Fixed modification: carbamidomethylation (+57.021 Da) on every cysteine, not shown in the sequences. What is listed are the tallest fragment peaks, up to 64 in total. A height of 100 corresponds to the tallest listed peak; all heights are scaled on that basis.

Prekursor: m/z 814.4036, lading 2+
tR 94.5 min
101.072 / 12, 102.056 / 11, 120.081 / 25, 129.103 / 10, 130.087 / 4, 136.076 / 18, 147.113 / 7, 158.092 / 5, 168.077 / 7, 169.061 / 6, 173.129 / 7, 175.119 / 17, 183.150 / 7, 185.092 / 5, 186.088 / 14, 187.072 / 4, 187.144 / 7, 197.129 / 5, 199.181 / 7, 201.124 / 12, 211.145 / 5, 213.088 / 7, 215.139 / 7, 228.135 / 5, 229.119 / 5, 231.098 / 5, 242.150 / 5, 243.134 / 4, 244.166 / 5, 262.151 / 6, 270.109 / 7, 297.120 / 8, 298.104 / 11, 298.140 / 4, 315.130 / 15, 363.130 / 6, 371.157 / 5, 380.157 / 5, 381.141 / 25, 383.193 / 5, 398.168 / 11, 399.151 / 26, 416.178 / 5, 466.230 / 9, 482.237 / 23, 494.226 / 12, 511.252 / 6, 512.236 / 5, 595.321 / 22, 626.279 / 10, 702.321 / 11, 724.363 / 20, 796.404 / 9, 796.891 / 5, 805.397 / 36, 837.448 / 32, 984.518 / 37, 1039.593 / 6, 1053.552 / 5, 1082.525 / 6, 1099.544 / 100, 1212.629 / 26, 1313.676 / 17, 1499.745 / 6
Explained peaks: 1099.544 y9, 984.518 y8, 805.397 precursor-H2O++, 837.448 y7, 399.151 b4-NH3, 1212.629 y10, 120.081 F immonium, 482.237 y4, 595.321 y5, 724.363 y6, 136.076 Y immonium, 1313.676 y11, 175.119 y1, 315.130 b3, 186.088 b2, 101.072 a1, 201.124 internal LN[Deamidated]-CO, 298.104 b3-NH3, 398.168 b4-H2O, 102.056 E immonium, 626.279 b6-H2O, 297.120 b3-H2O, 168.077 b2-H2O, 213.088 internal ET-H2O, 215.139 internal TL, 187.144 internal TL-CO, 511.252 b5-H2O, 262.151 y2, 169.061 b2-NH3, 1082.525 y9-NH3, 1499.745 y13, 229.119 internal LN[Deamidated], 512.236 b5-NH3, 416.178 b4, 158.092 a2, 231.098 internal ET, 197.129 internal TL-H2O, 187.072 internal GE, 243.134 internal LE
Sequences that fit:
* QGETLN[Deamidated]FLEIGYSR, 0.99
PTMs: deamidation on N6
Molecular formula: C72H110N18O25
Calculated monoisotopic mass: 1626.7890 Da
Source protein: Extracellular matrix protein 1 (ECM1, Q16610)
Position in protein: 206-219
Species: Homo sapiens
Precursor neutral mass: 1626.793 Da

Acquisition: Sample organism: Homo sapiens. The sample: material: saliva; clinical group: healthy; fraction: 1. Digested with trypsin. Fragmented using HCD.